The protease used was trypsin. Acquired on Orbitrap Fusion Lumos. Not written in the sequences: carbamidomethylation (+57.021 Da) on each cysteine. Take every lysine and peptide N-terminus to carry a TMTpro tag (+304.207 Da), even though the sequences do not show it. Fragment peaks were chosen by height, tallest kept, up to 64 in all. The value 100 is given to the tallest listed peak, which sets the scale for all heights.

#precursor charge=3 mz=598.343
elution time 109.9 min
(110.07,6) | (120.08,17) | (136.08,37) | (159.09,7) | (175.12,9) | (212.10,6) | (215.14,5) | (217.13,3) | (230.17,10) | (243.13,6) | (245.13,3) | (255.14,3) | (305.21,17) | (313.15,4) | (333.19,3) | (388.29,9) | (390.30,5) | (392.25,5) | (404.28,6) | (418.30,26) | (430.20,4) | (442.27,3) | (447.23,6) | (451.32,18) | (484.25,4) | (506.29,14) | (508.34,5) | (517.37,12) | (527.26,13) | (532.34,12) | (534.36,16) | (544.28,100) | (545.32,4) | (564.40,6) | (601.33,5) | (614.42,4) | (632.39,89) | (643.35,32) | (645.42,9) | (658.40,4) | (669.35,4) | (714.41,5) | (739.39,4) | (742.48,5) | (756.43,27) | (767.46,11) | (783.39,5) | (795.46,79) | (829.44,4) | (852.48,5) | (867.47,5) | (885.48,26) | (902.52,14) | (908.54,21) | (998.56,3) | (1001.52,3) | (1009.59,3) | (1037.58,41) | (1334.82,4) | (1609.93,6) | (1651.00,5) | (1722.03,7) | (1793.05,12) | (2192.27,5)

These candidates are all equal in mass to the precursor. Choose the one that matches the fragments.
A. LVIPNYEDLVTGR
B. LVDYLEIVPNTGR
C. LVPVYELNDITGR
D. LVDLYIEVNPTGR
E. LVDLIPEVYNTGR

It is B, LVDYLEIVPNTGR.

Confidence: near certain
Explained peaks: y1 (175.12), y3 (333.19), y4 (447.23), y5 (544.28), y6 (643.35), y7 (756.43), y8 (885.48), y9 (998.56), b1 (418.30), b2 (517.37), b3 (632.39), b4 (795.46), b5 (908.54), b6 (1037.58), y4-NH3 (430.20), y5-NH3 (527.26), y8-H2O (867.47), a1 (390.30), a4 (767.46), a6 (1009.59), int. PN (212.10), int. LE-CO (215.14), int. LE (243.13), int. PNT (313.15), imm(Y) (136.08), intact tag (305.21)